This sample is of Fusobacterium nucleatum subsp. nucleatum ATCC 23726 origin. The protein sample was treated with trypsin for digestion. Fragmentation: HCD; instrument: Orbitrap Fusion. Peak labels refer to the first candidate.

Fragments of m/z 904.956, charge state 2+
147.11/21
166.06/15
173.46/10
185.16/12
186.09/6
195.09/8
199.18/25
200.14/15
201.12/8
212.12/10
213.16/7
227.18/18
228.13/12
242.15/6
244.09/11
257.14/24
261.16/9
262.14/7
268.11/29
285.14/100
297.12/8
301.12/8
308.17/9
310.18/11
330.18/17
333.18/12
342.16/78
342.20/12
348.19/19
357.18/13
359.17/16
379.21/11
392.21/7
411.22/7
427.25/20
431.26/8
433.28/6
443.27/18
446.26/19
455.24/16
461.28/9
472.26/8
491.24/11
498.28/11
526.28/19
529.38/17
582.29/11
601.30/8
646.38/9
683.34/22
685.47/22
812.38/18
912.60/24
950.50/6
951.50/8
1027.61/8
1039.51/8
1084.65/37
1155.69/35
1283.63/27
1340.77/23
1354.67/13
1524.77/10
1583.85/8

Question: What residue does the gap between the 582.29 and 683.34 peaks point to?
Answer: That is a gap of 101.05, so it matches threonine (T) (residue mass 101.05).

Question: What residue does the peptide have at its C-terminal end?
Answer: K = lysine.

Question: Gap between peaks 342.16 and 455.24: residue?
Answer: A difference of 113.08 is observed; it matches leucine or isoleucine (L/I), residue mass 113.08.

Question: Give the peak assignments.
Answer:
y1 +K 147.11
y2 +Y 310.18
y3 +T 411.22
y5 +GN 582.29
y6 +T 683.34
y7 +E 812.38
y9 +NI 1039.51
y11 +PF 1283.63
y12 +A 1354.67
y14 +GI 1524.77
b2 +FH 285.14
b3 +G 342.16
b4 +I 455.24
b5 +A 526.28
a2 257.14
a4 427.25
a5 498.28
internal GIA 242.15
internal HGI 308.17
internal NIE 357.18
internal PFN 359.17
internal HGIA 379.21
internal PFNI 472.26
internal PFNIE 601.30

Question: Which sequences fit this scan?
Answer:
1. FHGIAPFNIETGNTYK (firm, 99%)

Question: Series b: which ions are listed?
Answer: b2, b3, b4 and b5.

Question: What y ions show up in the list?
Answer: y1, y2, y3, y5, y6, y7, y9, y11, y12 and y14.

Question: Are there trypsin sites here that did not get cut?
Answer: No missed cleavages.